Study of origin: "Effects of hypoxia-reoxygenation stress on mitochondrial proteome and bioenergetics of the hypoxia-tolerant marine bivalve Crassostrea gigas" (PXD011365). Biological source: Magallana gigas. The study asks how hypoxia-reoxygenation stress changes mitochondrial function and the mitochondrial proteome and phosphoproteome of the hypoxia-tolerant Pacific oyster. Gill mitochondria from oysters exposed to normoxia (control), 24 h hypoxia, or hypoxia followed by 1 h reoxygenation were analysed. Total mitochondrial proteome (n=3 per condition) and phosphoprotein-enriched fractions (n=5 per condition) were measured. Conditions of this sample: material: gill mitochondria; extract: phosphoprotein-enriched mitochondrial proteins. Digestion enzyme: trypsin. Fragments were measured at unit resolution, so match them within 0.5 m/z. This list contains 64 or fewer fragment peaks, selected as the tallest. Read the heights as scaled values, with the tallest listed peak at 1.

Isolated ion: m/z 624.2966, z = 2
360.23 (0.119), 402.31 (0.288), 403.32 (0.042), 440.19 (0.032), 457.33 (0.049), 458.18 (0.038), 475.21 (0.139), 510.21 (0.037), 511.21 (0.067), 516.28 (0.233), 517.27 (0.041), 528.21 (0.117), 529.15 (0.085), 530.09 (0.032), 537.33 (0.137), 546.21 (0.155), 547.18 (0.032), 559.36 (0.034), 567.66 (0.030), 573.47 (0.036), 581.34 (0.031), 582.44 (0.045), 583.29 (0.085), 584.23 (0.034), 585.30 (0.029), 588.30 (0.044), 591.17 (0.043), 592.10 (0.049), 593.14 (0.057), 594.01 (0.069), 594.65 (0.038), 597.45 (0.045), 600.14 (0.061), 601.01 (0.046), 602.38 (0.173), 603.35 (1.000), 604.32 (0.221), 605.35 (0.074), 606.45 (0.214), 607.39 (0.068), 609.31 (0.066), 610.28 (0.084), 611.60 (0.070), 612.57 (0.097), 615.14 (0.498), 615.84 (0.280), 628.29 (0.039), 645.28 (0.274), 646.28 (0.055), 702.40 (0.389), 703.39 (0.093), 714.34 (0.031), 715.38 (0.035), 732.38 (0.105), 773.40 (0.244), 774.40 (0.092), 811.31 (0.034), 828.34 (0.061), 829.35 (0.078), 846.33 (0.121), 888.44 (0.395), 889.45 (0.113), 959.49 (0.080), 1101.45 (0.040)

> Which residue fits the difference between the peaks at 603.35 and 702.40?
The two peaks differ by 99.05; this matches valine (V), residue mass 99.07.

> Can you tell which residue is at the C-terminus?
Residue: lysine (K).

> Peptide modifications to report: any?
Modifications to report: none.

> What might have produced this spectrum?
SSNADAVSNPSAK 0.99

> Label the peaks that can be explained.
360.23,b4
402.31,y4
403.32,y4+i
457.33,b5-H2O
475.21,b5
516.28,y5
517.27,y5+i
528.21,b6-H2O
537.33,y11(2+)
546.21,b6
547.18,b6+i
603.35,y6
604.32,y6+i
615.14,precursor-H2O(2+)
628.29,b7-NH3
645.28,b7
646.28,b7+i
702.40,y7
703.39,y7+i
714.34,b8-H2O
715.38,b8-NH3
732.38,b8
773.40,y8
774.40,y8+i
828.34,b9-H2O
829.35,b9-NH3
846.33,b9
888.44,y9
889.45,y9+i
959.49,y10
1101.45,b12

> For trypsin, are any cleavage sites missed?
There are none.

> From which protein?
Uncharacterized protein (CGI_10024539, K1R8I4), residues 248 to 260; it is shared, with other genes numbering 1.

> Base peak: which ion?
The ion observed at m/z 603.35 is y6. It represents the last 6 residues (SNPSAK), charge 1+.